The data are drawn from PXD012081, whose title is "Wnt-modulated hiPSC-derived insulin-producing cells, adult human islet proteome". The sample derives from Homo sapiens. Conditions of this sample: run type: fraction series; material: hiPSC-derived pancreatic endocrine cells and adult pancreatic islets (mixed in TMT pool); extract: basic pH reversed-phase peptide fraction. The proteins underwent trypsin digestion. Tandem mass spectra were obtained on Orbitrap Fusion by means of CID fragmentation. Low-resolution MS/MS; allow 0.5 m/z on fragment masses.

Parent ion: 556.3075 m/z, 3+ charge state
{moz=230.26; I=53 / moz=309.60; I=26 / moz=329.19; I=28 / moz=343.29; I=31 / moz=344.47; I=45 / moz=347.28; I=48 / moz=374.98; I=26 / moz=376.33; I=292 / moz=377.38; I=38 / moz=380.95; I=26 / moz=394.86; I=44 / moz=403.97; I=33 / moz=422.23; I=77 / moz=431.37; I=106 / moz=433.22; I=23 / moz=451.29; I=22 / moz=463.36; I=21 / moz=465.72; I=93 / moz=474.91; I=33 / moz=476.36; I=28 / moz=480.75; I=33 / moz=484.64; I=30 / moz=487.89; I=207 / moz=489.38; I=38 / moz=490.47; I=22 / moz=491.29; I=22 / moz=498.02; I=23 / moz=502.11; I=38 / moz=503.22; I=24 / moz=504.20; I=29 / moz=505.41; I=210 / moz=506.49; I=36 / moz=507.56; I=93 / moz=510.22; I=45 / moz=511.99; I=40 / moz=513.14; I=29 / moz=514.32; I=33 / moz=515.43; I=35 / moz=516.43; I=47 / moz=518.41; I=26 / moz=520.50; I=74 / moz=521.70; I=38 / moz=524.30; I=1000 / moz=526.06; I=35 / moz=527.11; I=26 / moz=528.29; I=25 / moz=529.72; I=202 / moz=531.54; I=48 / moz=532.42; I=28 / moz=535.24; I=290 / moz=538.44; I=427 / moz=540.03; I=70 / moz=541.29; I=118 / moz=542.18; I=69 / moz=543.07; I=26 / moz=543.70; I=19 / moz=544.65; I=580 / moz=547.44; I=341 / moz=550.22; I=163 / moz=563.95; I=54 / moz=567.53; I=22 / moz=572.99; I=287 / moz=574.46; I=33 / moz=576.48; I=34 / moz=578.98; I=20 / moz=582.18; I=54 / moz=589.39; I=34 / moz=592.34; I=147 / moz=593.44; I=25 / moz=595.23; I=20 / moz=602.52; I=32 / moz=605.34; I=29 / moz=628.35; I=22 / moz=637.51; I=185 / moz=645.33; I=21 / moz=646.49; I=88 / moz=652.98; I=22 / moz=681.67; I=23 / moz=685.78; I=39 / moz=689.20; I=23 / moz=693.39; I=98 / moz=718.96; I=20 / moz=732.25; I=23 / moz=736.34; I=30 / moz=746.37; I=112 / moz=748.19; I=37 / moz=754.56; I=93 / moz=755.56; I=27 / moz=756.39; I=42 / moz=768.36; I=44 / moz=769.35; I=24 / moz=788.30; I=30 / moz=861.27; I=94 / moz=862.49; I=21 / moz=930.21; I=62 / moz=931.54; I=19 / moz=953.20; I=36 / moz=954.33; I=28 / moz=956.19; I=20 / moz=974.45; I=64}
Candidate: [TMT6plex]-EQC[Carbamidomethyl]TLLTSEK[TMT6plex] (99%)
Molecular formula: C65[13C]8H125N15[15N]2O24S
Theoretical neutral mass: 1665.9013 Da
Share of listed intensity explained: 28%
Bonds covered: 5 of 9
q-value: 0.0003
Protein: Golgin subfamily A member 4 (GOLGA4, Q13439)
Observed mass: 1665.901 Da
Identified fragments:
mz,ion
538.44,b7 2+
376.33,y1
572.99,b8-H2O 2+
505.41,y2
487.89,b6 2+
637.51,b9-H2O 2+
592.34,y3
431.37,b5 2+
693.39,y4
861.27,b5
974.45,b6
377.38,y1 isotope
506.49,y2 isotope
593.44,y3 isotope